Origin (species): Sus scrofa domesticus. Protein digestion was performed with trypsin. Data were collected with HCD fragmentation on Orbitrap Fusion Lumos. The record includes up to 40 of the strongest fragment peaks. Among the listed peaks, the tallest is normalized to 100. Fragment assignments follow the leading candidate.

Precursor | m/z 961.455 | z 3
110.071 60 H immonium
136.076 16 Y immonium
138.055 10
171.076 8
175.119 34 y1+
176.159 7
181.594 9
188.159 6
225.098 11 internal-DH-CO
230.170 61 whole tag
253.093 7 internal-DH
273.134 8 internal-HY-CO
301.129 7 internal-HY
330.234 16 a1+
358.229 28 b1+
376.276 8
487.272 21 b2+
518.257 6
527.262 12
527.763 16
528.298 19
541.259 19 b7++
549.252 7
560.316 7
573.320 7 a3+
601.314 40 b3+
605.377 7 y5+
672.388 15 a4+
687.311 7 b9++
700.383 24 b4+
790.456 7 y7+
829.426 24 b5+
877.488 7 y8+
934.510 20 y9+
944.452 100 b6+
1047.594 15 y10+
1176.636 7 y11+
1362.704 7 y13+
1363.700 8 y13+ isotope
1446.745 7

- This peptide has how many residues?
  Length: 23 residues.

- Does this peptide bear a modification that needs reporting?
  Yes. Modification(s): a TMT 6/10/11-plex tag on the N-terminus and oxidation on M10.

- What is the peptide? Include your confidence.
  (tmt)-QENVEDHYEM(ox)GEELGSGQFAIVR (prob. 0.99)

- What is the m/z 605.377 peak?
  The ion y5+ accounts for m/z 605.377: the last 5 residues (FAIVR), charge 1+.

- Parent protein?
  non-specific serine/threonine protein kinase (A0A8D1BFB6), residues 6 to 28 (other genes whose proteins hold it: 3).